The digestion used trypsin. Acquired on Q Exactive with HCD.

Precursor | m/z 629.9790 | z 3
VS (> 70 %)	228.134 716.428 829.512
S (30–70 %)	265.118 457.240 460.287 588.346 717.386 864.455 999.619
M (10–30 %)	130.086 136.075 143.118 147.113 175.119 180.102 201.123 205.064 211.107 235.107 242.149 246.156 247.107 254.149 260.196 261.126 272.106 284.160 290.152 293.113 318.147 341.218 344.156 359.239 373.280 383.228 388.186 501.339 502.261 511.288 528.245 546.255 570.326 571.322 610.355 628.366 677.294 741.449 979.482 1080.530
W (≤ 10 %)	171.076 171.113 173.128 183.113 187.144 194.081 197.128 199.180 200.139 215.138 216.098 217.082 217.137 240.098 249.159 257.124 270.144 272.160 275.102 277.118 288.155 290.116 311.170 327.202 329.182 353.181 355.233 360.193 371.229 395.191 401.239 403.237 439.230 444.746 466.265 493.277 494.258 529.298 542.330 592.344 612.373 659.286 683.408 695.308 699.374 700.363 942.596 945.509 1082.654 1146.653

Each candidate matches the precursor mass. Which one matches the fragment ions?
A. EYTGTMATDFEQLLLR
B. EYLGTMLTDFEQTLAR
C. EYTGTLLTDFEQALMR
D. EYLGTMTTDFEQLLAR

Answer: B

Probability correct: 0.99
Explained peaks:
immonium Y 136.075
y1 175.119
y2 246.156
LGT-H2O internal 254.149
a2 265.118
GTM-H2O internal 272.106
LGT internal 272.160
b2-H2O 275.102
GTM internal 290.116
b2 293.113
y3 359.239
b3-H2O 388.186
y4 460.287
b5-H2O 546.255
y5-NH3 571.322
y5 588.346
b6-H2O 677.294
b6 695.308
y6-H2O 699.374
y6-NH3 700.363
y6 717.386
y7 864.455
y8 979.482
y9 1080.530
Likely also present: VQLSTVLM(ox)GIISQQLIK (3+, m/z 629.70): y1 147.113, b2 228.134, y2 260.196, b3 341.218, y3 373.280, y4 501.339, b5 529.298, b6 628.366, y6 716.428, b7 741.449, y7 829.512, y8 942.596, b9 945.509, y9 999.619, y10 1146.653